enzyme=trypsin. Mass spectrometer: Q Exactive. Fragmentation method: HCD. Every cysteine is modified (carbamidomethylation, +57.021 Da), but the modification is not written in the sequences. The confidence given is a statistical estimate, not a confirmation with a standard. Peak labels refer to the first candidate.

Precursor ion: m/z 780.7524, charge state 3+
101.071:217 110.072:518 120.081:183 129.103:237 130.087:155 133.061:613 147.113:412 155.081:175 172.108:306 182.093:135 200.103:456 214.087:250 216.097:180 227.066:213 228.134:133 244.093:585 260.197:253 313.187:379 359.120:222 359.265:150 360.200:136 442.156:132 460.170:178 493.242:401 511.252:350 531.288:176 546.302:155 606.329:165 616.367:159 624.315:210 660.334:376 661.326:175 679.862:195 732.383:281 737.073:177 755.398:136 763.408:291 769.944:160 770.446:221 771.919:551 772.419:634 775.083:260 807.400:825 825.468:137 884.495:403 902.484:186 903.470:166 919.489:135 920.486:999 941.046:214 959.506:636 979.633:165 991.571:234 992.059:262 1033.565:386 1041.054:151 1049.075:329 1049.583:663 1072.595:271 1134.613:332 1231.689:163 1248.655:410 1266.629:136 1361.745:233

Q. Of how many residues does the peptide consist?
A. It has 21 residues.

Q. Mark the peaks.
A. 147.113: y1 +K, 260.197: y2 +I, 359.265: y3 +V, 979.633: y9, 616.367: y11++ +HD, 769.944: y14++ +HGI, 884.495: y16++ +TQ, 941.046: y17++ +L, 991.571: y18++ +T, 1049.075: y19++ +D, 244.093: b2 +DQ, 359.120: b3 +D, 460.170: b4 +T, 129.103: y1-H2O, 130.087: y1-NH3, 825.468: y15-NH3++, 227.066: b2-NH3, 442.156: b4-H2O, 216.097: a2, 775.083: prec-NH3+++, 101.071: imm. Q, 110.072: imm. H, 770.446: y14++ 13C, 1049.583: y19++ 13C

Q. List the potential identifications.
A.
* DQDTLTQHGIHDGLTVHLVIK	90%
Probably co-isolated: QALNTLLFEQQQK (2+, m/z 780.92): 200.103: b2, 313.187: b3, 531.288: y4, 660.334: y5, 807.400: y6, 920.486: y7, 1033.565: y8, 1134.613: y9, 1248.655: y10, 1361.745: y11